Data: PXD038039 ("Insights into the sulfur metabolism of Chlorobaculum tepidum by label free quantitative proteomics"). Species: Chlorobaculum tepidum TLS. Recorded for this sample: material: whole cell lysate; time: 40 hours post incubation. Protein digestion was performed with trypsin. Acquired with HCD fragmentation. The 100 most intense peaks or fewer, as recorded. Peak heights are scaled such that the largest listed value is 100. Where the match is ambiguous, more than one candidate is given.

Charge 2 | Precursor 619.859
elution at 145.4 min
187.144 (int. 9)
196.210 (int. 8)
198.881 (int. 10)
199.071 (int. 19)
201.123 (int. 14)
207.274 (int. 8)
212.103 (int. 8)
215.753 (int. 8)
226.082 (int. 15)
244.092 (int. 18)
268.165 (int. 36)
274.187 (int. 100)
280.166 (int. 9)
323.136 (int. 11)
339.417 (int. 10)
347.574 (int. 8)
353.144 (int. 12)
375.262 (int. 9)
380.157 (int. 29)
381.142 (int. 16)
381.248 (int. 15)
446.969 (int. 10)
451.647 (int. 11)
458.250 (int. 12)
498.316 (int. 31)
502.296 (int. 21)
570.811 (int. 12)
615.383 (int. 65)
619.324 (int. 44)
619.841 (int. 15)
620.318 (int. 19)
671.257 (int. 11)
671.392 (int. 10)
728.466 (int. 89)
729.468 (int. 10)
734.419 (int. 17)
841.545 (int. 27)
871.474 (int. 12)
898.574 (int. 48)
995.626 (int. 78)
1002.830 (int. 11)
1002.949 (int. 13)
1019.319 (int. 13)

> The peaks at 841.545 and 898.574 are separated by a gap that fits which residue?
Subtraction gives 57.029, which matches the residue mass of glycine (G) (57.021).

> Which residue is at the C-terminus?
Arginine, symbol R.

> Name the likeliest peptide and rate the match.
* ENPGLLILDVR | confident

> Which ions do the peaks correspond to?
274.187 (y2), 728.466 (y6), 995.626 (y9), 615.383 (y5), 898.574 (y8), 268.165 (internal-PGL), 498.316 (y9 2+), 380.157 (b4-H2O), 841.545 (y7), 502.296 (y4), 244.092 (b2), 381.142 (b4-NH3), 381.248 (internal-PGLL), 226.082 (b2-H2O), 323.136 (b3-H2O), 729.468 (y6 13C), 212.103 (internal-NP)

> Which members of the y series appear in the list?
y2, y4, y5, y6, y7, y8 and y9.

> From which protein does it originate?
Rhodanese domain-containing protein (CT0843, Q8KE47), residues 29 to 39.